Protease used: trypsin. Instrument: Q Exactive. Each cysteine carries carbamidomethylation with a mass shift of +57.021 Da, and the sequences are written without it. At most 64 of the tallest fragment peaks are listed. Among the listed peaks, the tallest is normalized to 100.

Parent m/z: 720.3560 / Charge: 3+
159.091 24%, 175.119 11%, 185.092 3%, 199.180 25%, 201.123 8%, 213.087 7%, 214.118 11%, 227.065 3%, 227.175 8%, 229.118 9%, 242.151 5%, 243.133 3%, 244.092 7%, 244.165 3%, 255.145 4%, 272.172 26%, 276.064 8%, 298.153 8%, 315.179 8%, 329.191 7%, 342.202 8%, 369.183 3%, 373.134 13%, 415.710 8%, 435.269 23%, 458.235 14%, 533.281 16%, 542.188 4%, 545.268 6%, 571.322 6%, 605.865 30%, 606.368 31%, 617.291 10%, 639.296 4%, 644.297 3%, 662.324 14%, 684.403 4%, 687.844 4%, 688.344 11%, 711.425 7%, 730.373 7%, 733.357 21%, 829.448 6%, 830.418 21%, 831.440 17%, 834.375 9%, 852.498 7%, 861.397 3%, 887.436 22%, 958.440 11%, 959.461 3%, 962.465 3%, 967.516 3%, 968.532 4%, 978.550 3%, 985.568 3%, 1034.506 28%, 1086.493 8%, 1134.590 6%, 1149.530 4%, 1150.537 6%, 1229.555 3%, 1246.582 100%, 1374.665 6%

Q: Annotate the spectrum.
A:
| m/z | ion |
|---|---|
| 175.119 | y1 +R |
| 272.172 | y2 +P |
| 533.281 | y4 +FN |
| 662.324 | y5 +E |
| 733.357 | y6 +A |
| 830.418 | y7 +P |
| 415.710 | y7²⁺ |
| 887.436 | y8 +G |
| 1034.506 | y9 +F |
| 1149.530 | y10 +D |
| 1246.582 | y11 +P |
| 1374.665 | y12 +K |
| 687.844 | y12²⁺ |
| 227.175 | b2 +IL |
| 255.145 | y2-NH3 |
| 369.183 | y3-NH3 |
| 1229.555 | y11-NH3 |
| 958.440 | y16-NH3²⁺ |
| 199.180 | a2 |
| 185.092 | internal PD-CO |
| 213.087 | internal PD |
| 242.151 | internal LQ |
| 244.092 | internal QD |
| 315.179 | internal WK |
| 373.134 | internal QDE |
| 159.091 | W immonium |

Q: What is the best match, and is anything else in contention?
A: ILQDEWKPDFGPAEFNPR (firm)

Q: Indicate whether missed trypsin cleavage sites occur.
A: No missed cleavages.

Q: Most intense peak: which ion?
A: m/z 1246.582 is assigned as y11, that is, the last 11 residues (PDFGPAEFNPR), charge 1+.

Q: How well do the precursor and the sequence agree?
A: We calculate m/z 720.3567, so the error is -1.0 ppm.